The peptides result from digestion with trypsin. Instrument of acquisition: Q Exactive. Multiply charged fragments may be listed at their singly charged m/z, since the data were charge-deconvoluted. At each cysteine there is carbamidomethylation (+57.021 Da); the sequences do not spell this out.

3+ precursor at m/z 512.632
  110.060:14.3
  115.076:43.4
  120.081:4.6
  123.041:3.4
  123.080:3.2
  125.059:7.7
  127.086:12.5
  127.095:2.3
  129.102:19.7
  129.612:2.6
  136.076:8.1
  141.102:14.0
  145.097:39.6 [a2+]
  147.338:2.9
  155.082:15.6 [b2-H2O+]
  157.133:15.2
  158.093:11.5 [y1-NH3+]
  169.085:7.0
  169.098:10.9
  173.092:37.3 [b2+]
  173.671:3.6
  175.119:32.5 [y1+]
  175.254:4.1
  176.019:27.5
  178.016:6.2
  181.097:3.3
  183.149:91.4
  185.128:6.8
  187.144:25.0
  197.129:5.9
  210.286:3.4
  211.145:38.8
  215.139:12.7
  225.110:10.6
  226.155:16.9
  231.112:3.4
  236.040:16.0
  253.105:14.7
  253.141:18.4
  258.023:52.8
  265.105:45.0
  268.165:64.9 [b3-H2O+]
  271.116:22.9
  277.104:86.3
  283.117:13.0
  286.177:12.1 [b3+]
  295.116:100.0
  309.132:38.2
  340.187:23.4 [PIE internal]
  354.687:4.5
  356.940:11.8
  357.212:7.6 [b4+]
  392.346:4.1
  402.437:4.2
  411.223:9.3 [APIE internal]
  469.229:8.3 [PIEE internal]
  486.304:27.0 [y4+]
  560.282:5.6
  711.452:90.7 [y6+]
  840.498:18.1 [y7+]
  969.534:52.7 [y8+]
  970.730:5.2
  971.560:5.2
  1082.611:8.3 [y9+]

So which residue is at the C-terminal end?
R, arginine.

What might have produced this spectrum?
#1 ATLAPIEEPKPLTR: 99%

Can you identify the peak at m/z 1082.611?
m/z 1082.611: y9+, the last 9 residues (IEEPKPLTR), charge 1+.

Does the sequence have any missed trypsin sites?
None were missed.